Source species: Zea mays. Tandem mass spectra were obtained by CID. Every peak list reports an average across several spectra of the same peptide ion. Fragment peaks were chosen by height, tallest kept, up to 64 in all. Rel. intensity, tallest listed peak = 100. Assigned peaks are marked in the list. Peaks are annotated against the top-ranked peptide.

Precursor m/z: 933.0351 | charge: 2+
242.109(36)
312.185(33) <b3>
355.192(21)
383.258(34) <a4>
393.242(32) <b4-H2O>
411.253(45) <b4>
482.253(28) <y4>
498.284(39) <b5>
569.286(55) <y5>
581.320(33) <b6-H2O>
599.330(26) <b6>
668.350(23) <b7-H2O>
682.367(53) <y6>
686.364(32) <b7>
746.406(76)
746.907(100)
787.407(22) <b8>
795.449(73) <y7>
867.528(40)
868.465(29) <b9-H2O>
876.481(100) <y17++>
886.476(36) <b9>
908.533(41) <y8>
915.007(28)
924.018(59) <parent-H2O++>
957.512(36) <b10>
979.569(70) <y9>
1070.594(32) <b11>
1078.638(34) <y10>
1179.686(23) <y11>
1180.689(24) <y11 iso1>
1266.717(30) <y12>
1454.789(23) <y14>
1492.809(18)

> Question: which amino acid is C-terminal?
It is lysine (K).

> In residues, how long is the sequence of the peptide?
It contains 18 residues.

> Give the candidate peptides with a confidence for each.
LPTVSTSTVAILLSTYAK
ID confidence: confident, 99%

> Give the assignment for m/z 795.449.
Assignment for m/z 795.449: y7, i.e. the last 7 residues (LLSTYAK), charge 1+.

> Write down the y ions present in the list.
y4, y5, y6, y7, y8, y9, y10, y11, y12, y14 and y17.

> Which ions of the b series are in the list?
b3, b4, b5, b6, b7, b8, b9, b10 and b11.